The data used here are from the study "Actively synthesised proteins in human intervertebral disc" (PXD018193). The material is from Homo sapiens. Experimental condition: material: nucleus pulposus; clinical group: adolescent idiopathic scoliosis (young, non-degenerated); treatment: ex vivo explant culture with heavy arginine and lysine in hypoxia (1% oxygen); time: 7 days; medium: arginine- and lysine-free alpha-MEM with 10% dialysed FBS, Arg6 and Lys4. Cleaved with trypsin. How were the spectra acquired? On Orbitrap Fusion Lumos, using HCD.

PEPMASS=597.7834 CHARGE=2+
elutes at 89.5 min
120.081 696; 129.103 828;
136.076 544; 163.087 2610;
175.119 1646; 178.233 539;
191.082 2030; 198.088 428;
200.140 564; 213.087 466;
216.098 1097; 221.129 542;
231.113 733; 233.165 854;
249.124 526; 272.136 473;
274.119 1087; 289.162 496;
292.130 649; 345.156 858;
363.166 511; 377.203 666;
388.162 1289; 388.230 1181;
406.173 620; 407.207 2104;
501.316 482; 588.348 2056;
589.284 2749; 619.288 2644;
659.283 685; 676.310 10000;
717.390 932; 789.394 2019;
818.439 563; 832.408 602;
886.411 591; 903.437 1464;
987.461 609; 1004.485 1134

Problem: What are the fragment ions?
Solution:
| m/z | ion |
|---|---|
| 120.081 | F immonium |
| 163.087 | a1 |
| 175.119 | y1 |
| 191.082 | b1 |
| 198.088 | int TN-H2O |
| 213.087 | int PD |
| 216.098 | int TN |
| 274.119 | b2-H2O |
| 292.130 | b2 |
| 388.162 | b3-H2O |
| 406.173 | b3 |
| 407.207 | y3 |
| 619.288 | y5 |
| 659.283 | y6-NH3 |
| 676.310 | y6 |
| 789.394 | y7 |
| 886.411 | y8-NH3 |
| 903.437 | y8 |
| 987.461 | y9-NH3 |
| 1004.485 | y9 |

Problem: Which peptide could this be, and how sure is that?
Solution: (+43.01)-FTNIGPDTMR
Chance of being right: 0.90

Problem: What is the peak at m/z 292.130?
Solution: The peak at m/z 292.130 comes from b2, that is, the first 2 residues (FT), charge 1+.